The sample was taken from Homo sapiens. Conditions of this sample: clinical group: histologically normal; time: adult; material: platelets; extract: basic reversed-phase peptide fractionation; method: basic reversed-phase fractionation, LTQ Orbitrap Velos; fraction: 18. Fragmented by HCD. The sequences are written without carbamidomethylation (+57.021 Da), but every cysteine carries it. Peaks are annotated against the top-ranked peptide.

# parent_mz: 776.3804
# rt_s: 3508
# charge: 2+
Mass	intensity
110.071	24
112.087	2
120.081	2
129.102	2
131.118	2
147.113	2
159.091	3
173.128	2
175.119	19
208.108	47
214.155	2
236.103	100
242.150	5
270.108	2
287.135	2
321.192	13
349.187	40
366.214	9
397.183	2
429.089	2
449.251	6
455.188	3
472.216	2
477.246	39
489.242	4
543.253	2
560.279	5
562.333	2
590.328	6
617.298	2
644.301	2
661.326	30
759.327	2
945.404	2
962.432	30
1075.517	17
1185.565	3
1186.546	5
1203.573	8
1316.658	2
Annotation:
175.12 → y1 +R
489.24 → y4 +GQE
560.28 → y5 +A
661.33 → y6 +T
962.43 → y8 +WD
1075.52 → y9 +L
1203.57 → y10 +Q
1316.66 → y11 +L
287.14 → y2-NH3
472.22 → y4-NH3
543.25 → y5-NH3
644.30 → y6-NH3
759.33 → y7-NH3
945.40 → y8-NH3
1185.57 → y10-H2O
1186.55 → y10-NH3
112.09 → imm. R-NH3
120.08 → imm. F
159.09 → imm. W
Proposed peptides:
#1 FSLQLWDTAGQER as its M+1 isotope, probable
Modified residues: none; Chemical formula: C69H103N19O22; Bonds covered: 8 of 12; From protein: Ras-related protein Rab-34 (RAB34, Q9BZG1); Position in protein: 101-113; Precursor neutral mass: 1550.746 Da (M+1 peak)